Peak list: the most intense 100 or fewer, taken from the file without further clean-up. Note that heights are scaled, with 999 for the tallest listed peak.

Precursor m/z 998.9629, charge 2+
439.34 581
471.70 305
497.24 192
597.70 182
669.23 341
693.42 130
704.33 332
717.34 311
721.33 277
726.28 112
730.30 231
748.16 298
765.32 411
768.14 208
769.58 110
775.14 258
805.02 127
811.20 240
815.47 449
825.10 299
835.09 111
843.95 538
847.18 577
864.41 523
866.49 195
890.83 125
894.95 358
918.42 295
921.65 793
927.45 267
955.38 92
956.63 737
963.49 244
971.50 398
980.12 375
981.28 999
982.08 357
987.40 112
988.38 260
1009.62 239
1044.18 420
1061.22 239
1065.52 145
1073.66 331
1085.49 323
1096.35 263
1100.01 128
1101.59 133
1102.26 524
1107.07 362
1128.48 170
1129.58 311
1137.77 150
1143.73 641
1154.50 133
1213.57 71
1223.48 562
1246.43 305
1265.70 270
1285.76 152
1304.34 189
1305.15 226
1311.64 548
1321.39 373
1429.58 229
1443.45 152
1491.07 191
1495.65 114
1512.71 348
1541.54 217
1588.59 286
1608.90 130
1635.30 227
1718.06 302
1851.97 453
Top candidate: SAVMELTYNYGVTEYEK
Conf.: near certain, 99%
Modifications: none; Chemical formula: C89H133N19O31S; Error: -1.2 ppm; Bond coverage: 9 of 16; Source protein: Lactoylglutathione lyase (KP509_04G088800, A0A8T2V280); Residues: 286-302; Taxon: Ceratopteris richardii; Neutral mass: 1995.911 Da; Order not fixed by the main ion series: A2-M4, E5-Y8, Y15-K17
Labelled peaks:
439.34 y3
669.23 y5
768.14 y6
805.02 y13^2
825.10 y7
955.38 y16^2
988.38 y8
1102.26 y9
1154.50 b10-H2O
1429.58 b13
1541.54 b14-NH3

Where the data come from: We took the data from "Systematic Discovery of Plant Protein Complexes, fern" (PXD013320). In terms of species, the sample is from Ceratopteris richardii. Sample details: run type: fraction series; material: frond extract; extract: native extract, size exclusion chromatography. The peptides result from digestion with trypsin. Instrument | Orbitrap Fusion. Fragment tolerance: 0.5 m/z.